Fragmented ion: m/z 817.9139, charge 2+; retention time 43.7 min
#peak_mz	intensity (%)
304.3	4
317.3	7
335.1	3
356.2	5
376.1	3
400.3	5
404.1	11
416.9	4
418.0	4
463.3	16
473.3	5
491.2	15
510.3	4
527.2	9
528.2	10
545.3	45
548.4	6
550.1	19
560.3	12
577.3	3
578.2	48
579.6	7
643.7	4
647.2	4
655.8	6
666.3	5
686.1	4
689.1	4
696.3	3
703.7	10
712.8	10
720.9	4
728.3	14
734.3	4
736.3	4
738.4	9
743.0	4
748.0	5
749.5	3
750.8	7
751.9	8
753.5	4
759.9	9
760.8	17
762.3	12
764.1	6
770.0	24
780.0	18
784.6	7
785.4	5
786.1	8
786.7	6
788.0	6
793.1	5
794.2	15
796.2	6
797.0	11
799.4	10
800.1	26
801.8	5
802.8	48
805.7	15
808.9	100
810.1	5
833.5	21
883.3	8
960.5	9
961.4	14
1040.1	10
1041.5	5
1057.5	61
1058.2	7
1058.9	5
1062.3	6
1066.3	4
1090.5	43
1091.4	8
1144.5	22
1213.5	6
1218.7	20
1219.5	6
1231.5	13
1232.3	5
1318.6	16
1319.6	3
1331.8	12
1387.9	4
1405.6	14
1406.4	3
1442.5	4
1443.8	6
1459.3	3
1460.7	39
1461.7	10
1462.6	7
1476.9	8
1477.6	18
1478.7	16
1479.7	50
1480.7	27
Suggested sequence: (tmt)-SSSSPSAQEQLER, probability 99%
PTMs: a TMT 6/10/11-plex tag on the N-terminus; Formula: C63[13C]4H112N19[15N]O27; Matched intensity: 49%; Bond coverage: 12 of 12; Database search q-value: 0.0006; Protein match: ABC transporter F family member 3 (PAPYR_3759, A0ABQ8UMK5); Protein positions: 101-113; Species: Paratrimastix pyriformis; Neutral mass: 1633.813 Da; Termini: one end was not made by the enzyme; Residues the ladder does not order: none
Fragment annotation: y2 at 304.3, b1 at 317.3, y3-NH3 at 400.3, b2 at 404.1, a3 at 463.3, b3-H2O at 473.3, b3 at 491.2, y4-H2O at 527.2, y4-NH3 at 528.2, y4 at 545.3, b4-H2O at 560.3, b4 at 578.2, b6 at 762.3, prec-H2O^2 at 808.9, b7 at 833.5, y8 at 960.5, b8 at 961.4, y9 at 1057.5, b9 at 1090.5, b9+i at 1091.4, y10 at 1144.5, b10 at 1218.7, b10+i at 1219.5, y11 at 1231.5, y11+i at 1232.3, y12 at 1318.6, y12+i at 1319.6, b11 at 1331.8, b12-NH3 at 1443.8, b12 at 1460.7, b12+i at 1461.7

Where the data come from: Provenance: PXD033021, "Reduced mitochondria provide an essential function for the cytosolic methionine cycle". This one is from Paratrimastix pyriformis. The sample: material: cells; tmt channels: differential centrifugation subcellular fractions (LOPIT). Peptides were produced with trypsin as the protease. Spectra from Orbitrap Fusion, fragmentation method CID. MS2 resolution: low (0.5 m/z tolerance).